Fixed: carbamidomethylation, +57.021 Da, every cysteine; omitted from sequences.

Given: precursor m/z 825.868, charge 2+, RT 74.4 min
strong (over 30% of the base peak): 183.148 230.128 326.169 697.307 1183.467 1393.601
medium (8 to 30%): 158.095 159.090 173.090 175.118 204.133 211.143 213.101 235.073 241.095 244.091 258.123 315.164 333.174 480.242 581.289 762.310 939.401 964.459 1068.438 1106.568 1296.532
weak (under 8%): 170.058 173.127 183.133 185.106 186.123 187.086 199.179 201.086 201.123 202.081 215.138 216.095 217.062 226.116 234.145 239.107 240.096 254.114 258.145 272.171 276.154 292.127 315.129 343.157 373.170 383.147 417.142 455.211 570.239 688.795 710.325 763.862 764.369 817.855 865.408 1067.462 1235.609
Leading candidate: WAPIDEDNETFEGK [0.99]
Bonds covered: 9 of 13
Matched peaks:
imm(W)	159.090
internal-PI-CO	183.148
y2-H2O	186.123
y2	204.133
internal-PI	211.143
internal-NE-CO	216.095
a2	230.128
internal-NE	244.091
b2	258.123
y3-H2O	315.164
internal-PID	326.169
y3	333.174
internal-PIDE	455.211
y4	480.242
internal-PIDED	570.239
y5	581.289
y12-NH3^2	688.795
y12^2	697.307
y6	710.325
y8	939.401
y9	1068.438
y10	1183.467
y12	1393.601

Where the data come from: Proteolysis: trypsin. Instrument = Q Exactive.